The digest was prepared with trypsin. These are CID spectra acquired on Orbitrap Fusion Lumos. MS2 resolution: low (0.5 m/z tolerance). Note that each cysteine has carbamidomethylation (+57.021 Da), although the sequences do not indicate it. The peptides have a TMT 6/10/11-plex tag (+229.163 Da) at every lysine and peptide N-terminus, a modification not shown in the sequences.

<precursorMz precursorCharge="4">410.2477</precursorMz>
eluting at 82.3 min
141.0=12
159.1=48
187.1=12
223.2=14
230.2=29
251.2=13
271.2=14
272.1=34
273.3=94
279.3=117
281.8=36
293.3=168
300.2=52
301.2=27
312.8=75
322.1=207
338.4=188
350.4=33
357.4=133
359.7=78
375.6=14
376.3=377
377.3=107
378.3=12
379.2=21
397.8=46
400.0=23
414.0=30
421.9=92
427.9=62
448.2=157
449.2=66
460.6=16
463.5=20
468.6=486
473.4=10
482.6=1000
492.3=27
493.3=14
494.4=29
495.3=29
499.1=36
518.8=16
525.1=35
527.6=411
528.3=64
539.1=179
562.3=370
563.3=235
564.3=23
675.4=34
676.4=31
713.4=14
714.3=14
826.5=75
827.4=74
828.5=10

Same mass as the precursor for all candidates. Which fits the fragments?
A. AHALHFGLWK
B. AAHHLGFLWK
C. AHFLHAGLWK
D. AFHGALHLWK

Best fit: D
Ion types: b and y; matched: 12 for A, 13 for B, 14 for C and 22 for D.

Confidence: 99%
Assignments: 159.1 immonium W; 273.3 a1; 281.8 y2++; 293.3 b3++; 322.1 b7+++ or b4++; 338.4 y3++; 357.4 b5++; 376.3 y1; 377.3 y1 isotope; 414.0 b6++; 421.9 b9+++; 448.2 b2; 482.6 b7++; 499.1 y6++; 527.6 y7++; 539.1 b8++; 562.3 y2; 675.4 y3; 713.4 b5; 826.5 b6